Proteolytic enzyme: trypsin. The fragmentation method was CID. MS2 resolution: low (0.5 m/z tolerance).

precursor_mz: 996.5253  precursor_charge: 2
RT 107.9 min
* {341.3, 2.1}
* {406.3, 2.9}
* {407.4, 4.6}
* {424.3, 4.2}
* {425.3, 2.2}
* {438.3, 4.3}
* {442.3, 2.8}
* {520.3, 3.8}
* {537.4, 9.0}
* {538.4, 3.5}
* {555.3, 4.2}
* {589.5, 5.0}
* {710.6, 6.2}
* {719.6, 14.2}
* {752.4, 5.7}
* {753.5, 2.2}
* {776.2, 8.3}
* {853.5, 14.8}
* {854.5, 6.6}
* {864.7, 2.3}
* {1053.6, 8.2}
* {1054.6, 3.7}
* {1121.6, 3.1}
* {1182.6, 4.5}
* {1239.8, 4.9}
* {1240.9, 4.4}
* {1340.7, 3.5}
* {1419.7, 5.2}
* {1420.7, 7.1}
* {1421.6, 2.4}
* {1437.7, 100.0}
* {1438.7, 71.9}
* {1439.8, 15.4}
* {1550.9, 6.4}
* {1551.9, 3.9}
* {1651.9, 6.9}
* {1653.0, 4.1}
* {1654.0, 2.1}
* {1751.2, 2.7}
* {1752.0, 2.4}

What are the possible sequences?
{"QIVTLPTGETVTYNAQTR": "99%"}

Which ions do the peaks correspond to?
y_5 at 589.5, y_6 at 752.4, y_7 at 853.5, y_9 at 1053.6, y_10 at 1182.6, y_11 at 1239.8, y_12 at 1340.7, y_13 at 1437.7, y_13++ at 719.6, y_14 at 1550.9, y_14++ at 776.2, y_15 at 1651.9, b_3 at 341.3, b_4 at 442.3, b_5 at 555.3, b_7 at 753.5, y_13-H2O at 1419.7, y_13-NH3 at 1420.7, y_13-H2O++ at 710.6, b_4-H2O at 424.3, b_5-H2O at 537.4, b_11-H2O at 1121.6, y_7 iso1 at 854.5, y_9 iso1 at 1054.6, y_13-NH3 iso1 at 1421.6, y_13 iso1 at 1438.7, y_14 iso1 at 1551.9, y_15 iso1 at 1653.0

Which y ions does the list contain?
y5, y6, y7, y9, y10, y11, y12, y13, y14 and y15.

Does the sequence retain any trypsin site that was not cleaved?
No missed sites.